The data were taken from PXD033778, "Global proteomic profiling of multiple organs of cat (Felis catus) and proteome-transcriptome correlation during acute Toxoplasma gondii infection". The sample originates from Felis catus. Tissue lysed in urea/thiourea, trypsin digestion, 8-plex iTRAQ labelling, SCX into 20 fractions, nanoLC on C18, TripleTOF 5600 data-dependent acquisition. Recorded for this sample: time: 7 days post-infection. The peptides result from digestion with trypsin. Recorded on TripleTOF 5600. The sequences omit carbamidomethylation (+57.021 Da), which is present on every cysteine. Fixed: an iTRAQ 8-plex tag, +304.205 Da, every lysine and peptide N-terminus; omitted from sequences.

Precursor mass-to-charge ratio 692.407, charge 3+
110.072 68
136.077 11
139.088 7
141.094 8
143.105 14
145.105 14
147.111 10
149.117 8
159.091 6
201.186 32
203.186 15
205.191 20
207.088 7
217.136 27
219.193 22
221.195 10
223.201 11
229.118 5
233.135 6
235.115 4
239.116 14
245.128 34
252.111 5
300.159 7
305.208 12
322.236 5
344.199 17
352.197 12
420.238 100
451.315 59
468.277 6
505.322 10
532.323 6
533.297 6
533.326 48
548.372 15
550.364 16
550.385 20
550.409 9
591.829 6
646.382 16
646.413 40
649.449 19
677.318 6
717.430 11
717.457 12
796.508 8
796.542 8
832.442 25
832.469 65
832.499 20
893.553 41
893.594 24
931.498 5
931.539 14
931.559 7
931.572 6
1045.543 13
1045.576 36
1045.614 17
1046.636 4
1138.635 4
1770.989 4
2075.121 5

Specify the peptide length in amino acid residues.
Peptide length = 13 residues.

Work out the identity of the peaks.
451.32: y1
550.39: y2
649.45: y3
796.51: y4
893.59: y5
420.24: b1
533.33: b2
646.41: b3
717.46: b4
832.47: b5
931.54: b6
1045.58: b7
591.83: b8²⁺
505.32: a2
245.13: internal-PF
252.11: internal-NH
110.07: imm. H

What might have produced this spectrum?
DILADVNHPFVVK
Match confidence: 99%
Runners-up: none close

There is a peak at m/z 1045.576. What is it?
m/z 1045.576: b7, the first 7 residues (DILADVN), charge 1+.

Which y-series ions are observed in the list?
y1, y2, y3, y4 and y5.